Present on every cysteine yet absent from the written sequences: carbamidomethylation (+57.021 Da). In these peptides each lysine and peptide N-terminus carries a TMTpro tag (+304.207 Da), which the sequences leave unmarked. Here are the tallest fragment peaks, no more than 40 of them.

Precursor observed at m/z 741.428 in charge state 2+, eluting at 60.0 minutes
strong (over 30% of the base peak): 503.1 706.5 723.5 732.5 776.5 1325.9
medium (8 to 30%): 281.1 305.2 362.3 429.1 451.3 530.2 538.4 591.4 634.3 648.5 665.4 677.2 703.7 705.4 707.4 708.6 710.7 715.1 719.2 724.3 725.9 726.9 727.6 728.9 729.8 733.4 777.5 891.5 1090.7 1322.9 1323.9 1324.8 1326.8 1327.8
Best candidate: SAQGQPASK (99%)
Bonds covered: 6 of 8
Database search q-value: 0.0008
Protein: DNA-binding protein SMUBP-2 (IGHMBP2, P38935)
Location: 843-851
Species: Homo sapiens
Measured neutral mass: 1480.841 Da
Order not fixed by the main ion series: A2-Q3, P6-A7
Peak identities: y1 = 451.3, y2 = 538.4, b3 = 591.4, b4 = 648.5, y4 = 706.5, y4 iso1 = 707.4, precursor-H2O²⁺ = 732.5, b5 = 776.5, b5 iso1 = 777.5, y6 = 891.5, y8 = 1090.7

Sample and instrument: Organism of origin: Homo sapiens. Conditions of this sample: strain: HEK293A; material: cells; extract: streptavidin pulldown of biotinylated proteins; multiplexed conditions: Galphaq(Q209L)-TurboID, Galphaq(wild type)-TurboID, TurboID-CaaX control. Protein digestion was performed with trypsin. Data were collected with CID fragmentation on Orbitrap Fusion. Low-resolution MS/MS; allow 0.5 m/z on fragment masses.